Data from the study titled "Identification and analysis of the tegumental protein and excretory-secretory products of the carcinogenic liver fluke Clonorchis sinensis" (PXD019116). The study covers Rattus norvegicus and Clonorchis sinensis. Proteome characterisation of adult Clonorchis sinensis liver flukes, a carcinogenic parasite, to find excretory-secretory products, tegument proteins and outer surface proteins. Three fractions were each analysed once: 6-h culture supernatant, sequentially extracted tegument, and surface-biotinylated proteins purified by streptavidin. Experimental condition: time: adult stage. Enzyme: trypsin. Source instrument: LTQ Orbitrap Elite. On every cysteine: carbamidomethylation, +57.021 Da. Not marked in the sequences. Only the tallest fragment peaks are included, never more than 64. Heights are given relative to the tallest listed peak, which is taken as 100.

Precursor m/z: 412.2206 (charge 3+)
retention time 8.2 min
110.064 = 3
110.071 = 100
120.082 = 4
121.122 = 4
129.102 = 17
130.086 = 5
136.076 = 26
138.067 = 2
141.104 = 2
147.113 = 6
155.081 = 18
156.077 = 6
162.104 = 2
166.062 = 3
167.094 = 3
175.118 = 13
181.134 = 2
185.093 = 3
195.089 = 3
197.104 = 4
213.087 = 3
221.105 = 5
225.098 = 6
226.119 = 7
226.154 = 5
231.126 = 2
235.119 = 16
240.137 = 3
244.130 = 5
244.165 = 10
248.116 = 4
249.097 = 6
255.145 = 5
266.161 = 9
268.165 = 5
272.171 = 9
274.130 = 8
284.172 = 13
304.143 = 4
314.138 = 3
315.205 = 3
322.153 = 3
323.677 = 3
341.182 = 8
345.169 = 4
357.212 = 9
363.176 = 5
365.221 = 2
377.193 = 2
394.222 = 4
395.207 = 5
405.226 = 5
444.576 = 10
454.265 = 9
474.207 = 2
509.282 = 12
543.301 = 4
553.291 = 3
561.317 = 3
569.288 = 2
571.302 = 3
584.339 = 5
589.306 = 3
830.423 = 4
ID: HPGLPSHPQHK (firm)
Precursor error: +2.7 ppm
Bond coverage: 6 of 10
Source protein: Cystathionine gamma-lyase (CSKR_101598, A0A8T1M4K3)
Residues: 305-315
Species: Clonorchis sinensis
Precursor neutral mass: 1233.640 Da
Stretches of unproven order: H1-P2, G3-L4, P5-S6, P8-Q9
Fragment ions: 147.113: y1, 284.172: y2, 509.282: y4, 255.145: y4^2, 323.677: y5^2, 830.423: y7, 235.119: b2, 405.226: b4, 589.306: b6, 129.102: y1-H2O, 130.086: y1-NH3, 266.161: y2-H2O, 394.222: y3-H2O, 395.207: y3-NH3, 274.130: b3-H2O, 571.302: b6-H2O, 561.317: a6, 155.081: PG internal, 185.093: PS internal, 197.104: SH-CO internal, 225.098: SH internal, 226.119: PQ internal, 268.165: PGL internal, 304.143: PSH-H2O internal, 322.153: PSH internal, 363.176: HPQ internal, 365.221: PGLP internal, 110.071: imm(H)